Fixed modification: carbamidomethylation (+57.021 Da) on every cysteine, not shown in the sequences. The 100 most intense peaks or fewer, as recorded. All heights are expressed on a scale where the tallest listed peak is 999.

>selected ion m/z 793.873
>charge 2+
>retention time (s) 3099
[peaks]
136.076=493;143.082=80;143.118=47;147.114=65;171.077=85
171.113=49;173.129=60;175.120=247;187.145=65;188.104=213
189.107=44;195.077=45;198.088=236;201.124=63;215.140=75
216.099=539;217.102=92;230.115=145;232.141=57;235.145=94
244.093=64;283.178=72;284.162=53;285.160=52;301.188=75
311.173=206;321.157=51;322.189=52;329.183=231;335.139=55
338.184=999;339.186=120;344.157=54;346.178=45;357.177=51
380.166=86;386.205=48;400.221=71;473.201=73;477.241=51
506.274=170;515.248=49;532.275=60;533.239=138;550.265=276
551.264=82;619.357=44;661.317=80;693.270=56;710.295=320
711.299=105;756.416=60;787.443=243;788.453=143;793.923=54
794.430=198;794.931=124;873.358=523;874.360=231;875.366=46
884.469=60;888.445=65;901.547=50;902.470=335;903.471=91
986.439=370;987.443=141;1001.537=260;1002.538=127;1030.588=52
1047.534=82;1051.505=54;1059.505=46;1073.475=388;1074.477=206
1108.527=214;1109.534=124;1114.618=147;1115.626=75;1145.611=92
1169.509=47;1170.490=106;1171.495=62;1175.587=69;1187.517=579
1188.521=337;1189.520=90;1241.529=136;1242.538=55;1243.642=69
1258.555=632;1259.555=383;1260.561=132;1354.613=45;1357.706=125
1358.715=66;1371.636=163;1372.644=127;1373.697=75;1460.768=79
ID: NTLANSLYCPDYR
Posterior probability: 99%
Modifications: only the fixed ones
Calculated monoisotopic mass: 1585.7195 Da
Protein match: Cytochrome b-c1 complex subunit 2, mitochondrial (LOC113932530, A0A6J2EFB9)
Taxon: Zalophus californianus
Observed mass: 1585.731 Da
Fragment ions: 136.076 -> imm(Y), 173.129 -> int SL-CO, 175.120 -> y1, 187.145 -> int TL-CO, 188.104 -> a2, 189.107 -> a2 M+1, 198.088 -> b2-H2O, 201.124 -> int SL, 215.140 -> int TL, 216.099 -> b2, 217.102 -> b2 M+1, 301.188 -> a3, 311.173 -> b3-H2O, 321.157 -> y2-NH3, 329.183 -> b3, 338.184 -> y2, 339.186 -> y2 M+1, 386.205 -> int LANS, 400.221 -> b4, 533.239 -> y4-NH3, 550.265 -> y4, 551.264 -> y4 M+1, 693.270 -> y5-NH3, 710.295 -> y5, 711.299 -> y5 M+1, 873.358 -> y6, 874.360 -> y6 M+1, 875.366 -> y6 M+2, 986.439 -> y7, 987.443 -> y7 M+1, 1073.475 -> y8, 1074.477 -> y8 M+1, 1169.509 -> y9-H2O, 1170.490 -> y9-NH3, 1171.495 -> y9-NH3 M+1, 1187.517 -> y9, 1188.521 -> y9 M+1, 1189.520 -> y9 M+2, 1241.529 -> y10-NH3, 1242.538 -> y10-NH3 M+1, 1258.555 -> y10, 1259.555 -> y10 M+1, 1260.561 -> y10 M+2, 1354.613 -> y11-NH3, 1371.636 -> y11, 1372.644 -> y11 M+1

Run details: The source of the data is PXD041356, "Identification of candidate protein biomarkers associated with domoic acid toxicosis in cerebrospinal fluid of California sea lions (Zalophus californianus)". Origin (species): Zalophus californianus. Experimental condition: material: cerebrospinal fluid; setting: stranded animals in rehabilitation, collected post-mortem. For digestion, trypsin was used. The mass spectrometer used for acquisition was Orbitrap Fusion Lumos.